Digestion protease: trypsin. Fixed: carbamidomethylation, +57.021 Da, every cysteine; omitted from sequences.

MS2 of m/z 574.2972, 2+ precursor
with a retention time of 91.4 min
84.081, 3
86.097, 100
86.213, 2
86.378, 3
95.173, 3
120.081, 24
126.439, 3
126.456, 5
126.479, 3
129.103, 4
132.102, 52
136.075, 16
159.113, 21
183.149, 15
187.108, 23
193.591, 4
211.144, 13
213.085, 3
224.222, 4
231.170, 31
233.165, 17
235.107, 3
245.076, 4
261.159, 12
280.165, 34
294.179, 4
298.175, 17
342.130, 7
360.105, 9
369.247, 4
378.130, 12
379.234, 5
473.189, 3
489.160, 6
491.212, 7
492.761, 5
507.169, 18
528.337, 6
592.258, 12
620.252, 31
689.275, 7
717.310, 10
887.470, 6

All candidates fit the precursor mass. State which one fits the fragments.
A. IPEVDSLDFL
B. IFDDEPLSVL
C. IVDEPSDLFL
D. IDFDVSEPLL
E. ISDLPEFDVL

Option B. The b and y ion matches total 2 for A, 7 for B, 1 for C, 2 for D and 2 for E.

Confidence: secure
Assignments: y1 (132.102); y2 (231.170); y5 (528.337); b2 (261.159); b4 (491.212); b5 (620.252); b6 (717.310); a2 (233.165); a5 (592.258); internal-SV-28 (159.113); internal-PL-28 (183.149); internal-SV (187.108); internal-PL (211.144); internal-DE (245.076); internal-PLS-18 (280.165); internal-PLS (298.175); internal-DEP (342.130); internal-DDE (360.105); internal-FDD (378.130); internal-FDDE (507.169); immonium L/I (86.097); immonium F (120.081)